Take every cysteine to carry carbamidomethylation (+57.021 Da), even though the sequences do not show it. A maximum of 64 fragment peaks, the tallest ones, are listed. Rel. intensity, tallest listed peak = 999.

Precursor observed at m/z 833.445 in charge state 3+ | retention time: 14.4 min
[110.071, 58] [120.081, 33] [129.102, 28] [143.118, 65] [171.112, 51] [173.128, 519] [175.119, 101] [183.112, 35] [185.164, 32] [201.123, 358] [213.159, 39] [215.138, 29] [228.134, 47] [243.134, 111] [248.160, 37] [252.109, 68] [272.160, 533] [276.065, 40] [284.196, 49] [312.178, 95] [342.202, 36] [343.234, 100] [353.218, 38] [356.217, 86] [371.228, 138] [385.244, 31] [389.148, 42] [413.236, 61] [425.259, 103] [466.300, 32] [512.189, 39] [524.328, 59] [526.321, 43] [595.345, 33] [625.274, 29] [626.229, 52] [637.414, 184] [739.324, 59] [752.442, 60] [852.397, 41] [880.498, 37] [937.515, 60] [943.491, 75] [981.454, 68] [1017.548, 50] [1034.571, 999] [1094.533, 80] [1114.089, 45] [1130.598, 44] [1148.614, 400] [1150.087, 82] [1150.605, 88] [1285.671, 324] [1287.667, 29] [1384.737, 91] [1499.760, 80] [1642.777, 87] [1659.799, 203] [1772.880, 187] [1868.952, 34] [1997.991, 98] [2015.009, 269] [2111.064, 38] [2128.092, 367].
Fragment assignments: imm H = 110.071, int AV-CO = 143.118, int AV = 171.112, a2 = 173.128, y1 = 175.119, b2-H2O = 183.112, int VL-CO = 185.164, b2 = 201.123, int VL = 213.159, int LE-CO = 215.138, int LE = 243.134, int HN = 252.109, b3 = 272.160, int CD = 276.065, int IAV = 284.196, y2 = 312.178, int VLE = 342.202, a4 = 343.234, b4-H2O = 353.218, int LEL = 356.217, b4 = 371.228, int ICD = 389.148, int AVLE = 413.236, y3 = 425.259, b5-H2O = 466.300, int CDVH = 512.189, y4 = 524.328, b6-H2O = 595.345, y5 = 637.414, y6 = 752.442, y7 = 880.498, y8 = 937.515, y16^2+ = 943.491, y9-NH3 = 1017.548, y9 = 1034.571, y19^2+ = 1114.089, y10-H2O = 1130.598, y10 = 1148.614, y11 = 1285.671, y12 = 1384.737, y13 = 1499.760, y14-NH3 = 1642.777, y14 = 1659.799, y15 = 1772.880, y16-NH3 = 1868.952, y17-NH3 = 1997.991, y17 = 2015.009, y18-NH3 = 2111.064, y18 = 2128.092
Rank 1: SIAVLELICDVHNPGQDLVIHR (prob. 0.99)
Mods: only the fixed ones; Monoisotopic mass: 2497.3111 Da; Cleavages seen: 20 of 21; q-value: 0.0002; Residues whose order the peaks leave open: S1-I2

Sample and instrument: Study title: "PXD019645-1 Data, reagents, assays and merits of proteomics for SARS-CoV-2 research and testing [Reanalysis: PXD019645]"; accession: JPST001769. The peptides result from digestion with trypsin. Mass spectrometer used: Orbitrap Fusion Lumos.